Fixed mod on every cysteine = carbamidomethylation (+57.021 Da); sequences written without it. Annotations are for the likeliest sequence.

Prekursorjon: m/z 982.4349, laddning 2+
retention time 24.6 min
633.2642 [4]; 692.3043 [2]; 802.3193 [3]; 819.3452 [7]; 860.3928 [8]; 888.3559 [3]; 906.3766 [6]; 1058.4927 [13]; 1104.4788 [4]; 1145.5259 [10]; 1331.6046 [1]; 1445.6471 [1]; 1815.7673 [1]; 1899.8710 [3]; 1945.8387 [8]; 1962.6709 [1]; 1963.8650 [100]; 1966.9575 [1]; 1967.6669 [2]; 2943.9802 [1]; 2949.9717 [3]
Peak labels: 692.3043: y5+; 860.3928: y7+ +PA; 1058.4927: y9+ +PT; 1145.5259: y10+ +S; 1331.6046: y11+ +W; 1445.6471: y12+ +N; 633.2642: b6+; 819.3452: b7+ +W; 906.3766: b8+ +S; 1104.4788: b10+ +PT; 802.3193: b7-NH3+; 1963.8650: p+
Possible identities:
  M[+15.9949]VNSANWSPTPACEEVR	0.90
Elemental formula: C81H126N24O29S2
Theoretical neutral mass: 1962.8564 Da
Precursor mass error: -0.6 ppm
Explained intensity: 87%
Cleavages seen: 6 of 16
Neutral mass: 1962.855 Da
Residues the ladder does not order: M1-A5, P9-T10, P11-A12, C13-R17

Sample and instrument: Sample details: organism: Oncorhynchus mykiss. For digestion, trypsin was used. MS instrument: timsTOF Pro.